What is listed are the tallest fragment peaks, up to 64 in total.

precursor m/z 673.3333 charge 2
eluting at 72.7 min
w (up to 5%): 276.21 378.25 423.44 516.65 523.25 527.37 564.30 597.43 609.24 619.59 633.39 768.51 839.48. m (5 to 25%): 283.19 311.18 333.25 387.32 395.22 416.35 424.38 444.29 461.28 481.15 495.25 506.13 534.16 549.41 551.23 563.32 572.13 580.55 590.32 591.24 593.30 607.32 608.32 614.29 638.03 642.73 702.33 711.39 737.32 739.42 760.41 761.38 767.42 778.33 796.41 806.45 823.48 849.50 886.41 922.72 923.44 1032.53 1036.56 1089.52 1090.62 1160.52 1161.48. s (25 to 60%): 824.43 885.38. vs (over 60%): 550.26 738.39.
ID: GQAGFFSTPGGASR[Label:13C(6)]
Confidence: 0.90
Molecular formula: C52[13C]6H86N18O19
Calculated mass: 1344.6518 Da
Error: +0.2 ppm
Share of listed intensity explained: 52%
Protein's organism: Homo sapiens
Precursor neutral mass: 1344.652 Da
Interpreted peaks: y6 = 550.26; y8 = 738.39; y9 = 885.38; y9 isotope = 886.41; y11 = 1089.52; y8 isotope = 739.42; y6 isotope = 551.23; y12 = 1160.52; b6-NH3 = 591.24; y12 isotope = 1161.48; b5-NH3 = 444.29; y10 = 1032.53; b8 = 796.41; b5 = 461.28; y11 isotope = 1090.62; b8-H2O = 778.33; b6-H2O = 590.32; y7-H2O = 633.39; y4-H2O = 378.25

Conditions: In terms of species, the sample is from Homo sapiens. Conditions of this sample: strain: RPE-1; material: cell lysate; extract: GFP nanotrap immunoprecipitation; silac channels: GFP (light), GFP-SNX3 (medium), GFP-SNX12 (heavy). Proteolysis: trypsin. MS/MS on LTQ Orbitrap Velos, fragmentation by CID. The fragment scans are low resolution (about ±0.5 m/z).